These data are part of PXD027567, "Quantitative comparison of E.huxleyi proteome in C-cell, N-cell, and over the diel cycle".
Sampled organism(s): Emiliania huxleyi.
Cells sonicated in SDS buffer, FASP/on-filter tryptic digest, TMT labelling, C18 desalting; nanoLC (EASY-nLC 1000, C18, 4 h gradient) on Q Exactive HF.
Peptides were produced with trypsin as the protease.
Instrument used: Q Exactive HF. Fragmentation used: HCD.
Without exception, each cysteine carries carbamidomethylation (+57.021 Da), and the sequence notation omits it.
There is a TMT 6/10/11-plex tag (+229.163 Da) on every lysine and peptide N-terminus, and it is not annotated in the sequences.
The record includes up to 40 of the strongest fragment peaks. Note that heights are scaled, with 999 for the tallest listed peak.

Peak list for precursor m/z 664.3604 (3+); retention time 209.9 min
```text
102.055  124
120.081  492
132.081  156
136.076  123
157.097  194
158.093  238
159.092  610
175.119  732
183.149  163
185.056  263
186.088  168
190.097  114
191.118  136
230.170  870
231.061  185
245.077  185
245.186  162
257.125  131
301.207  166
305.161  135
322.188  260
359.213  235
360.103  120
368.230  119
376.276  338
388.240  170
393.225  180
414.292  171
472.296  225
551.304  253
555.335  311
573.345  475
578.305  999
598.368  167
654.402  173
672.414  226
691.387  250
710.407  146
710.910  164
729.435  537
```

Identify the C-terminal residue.
R = arginine.

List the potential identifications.
  ELTVGVDDELLGQAFR | firm

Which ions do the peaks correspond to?
- y1, 175.119
- y2, 322.188
- y3, 393.225
- y5, 578.305
- y6, 691.387
- b1, 359.213
- b2, 472.296
- b3, 573.345
- b4, 672.414
- b5, 729.435
- y1-17, 158.093
- y2-17, 305.161
- b3-18, 555.335
- b4-18, 654.402
- int VG, 157.097
- int GQ, 186.088
- int DD, 231.061
- int DE, 245.077
- int GQA, 257.125
- int DDE, 360.103
- E immonium, 102.055
- F immonium, 120.081
- whole tag, 230.170

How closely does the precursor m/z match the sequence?
Calculation gives m/z 664.3597, hence an error of +1.0 ppm.